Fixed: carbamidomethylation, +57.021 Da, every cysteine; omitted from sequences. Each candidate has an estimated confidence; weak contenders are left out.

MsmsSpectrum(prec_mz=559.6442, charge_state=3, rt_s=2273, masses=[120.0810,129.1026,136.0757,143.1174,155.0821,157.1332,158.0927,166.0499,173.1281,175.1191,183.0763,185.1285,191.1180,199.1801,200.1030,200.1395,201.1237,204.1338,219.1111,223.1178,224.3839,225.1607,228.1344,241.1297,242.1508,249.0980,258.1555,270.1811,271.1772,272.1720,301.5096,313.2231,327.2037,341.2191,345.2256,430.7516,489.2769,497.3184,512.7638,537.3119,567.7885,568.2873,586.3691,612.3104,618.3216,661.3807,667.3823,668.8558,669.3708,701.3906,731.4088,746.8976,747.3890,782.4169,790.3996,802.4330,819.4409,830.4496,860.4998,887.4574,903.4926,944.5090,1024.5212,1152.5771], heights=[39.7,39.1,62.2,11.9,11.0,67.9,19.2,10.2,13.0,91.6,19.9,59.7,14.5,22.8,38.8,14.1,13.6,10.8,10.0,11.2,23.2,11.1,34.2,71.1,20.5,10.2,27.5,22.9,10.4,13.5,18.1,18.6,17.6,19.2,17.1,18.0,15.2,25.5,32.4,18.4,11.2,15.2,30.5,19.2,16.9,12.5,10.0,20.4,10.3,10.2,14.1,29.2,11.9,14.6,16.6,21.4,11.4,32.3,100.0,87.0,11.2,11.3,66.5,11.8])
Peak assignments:
157.1332,a2
158.0927,y1-NH3
175.1191,y1
185.1285,b2
200.1030,AQ internal
228.1344,AGV internal
242.1508,b3
270.1811,GVL internal
313.2231,a4
341.2191,b4
345.2256,y3
512.7638,y9++
567.7885,y10-H2O++
568.2873,y10-H2O++ 13C
586.3691,y5
612.3104,y11++
668.8558,y12++
701.3906,y6
746.8976,y14++
782.4169,y15++
887.4574,y8
1024.5212,y9
1152.5771,y10
Putative peptide: LAGVLAQHGEDQLAVR
Probability correct: 99%
Molecular formula: C72H121N23O23; Calculated mass: 1675.9006 Da; Explained intensity: 47%; Bond coverage: 12 of 15; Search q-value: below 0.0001; Neutral mass: 1675.911 Da

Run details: The sample derives from Streptomyces peucetius subsp. caesius. The digesting enzyme was trypsin. MS/MS on Q Exactive HF, fragmentation by HCD.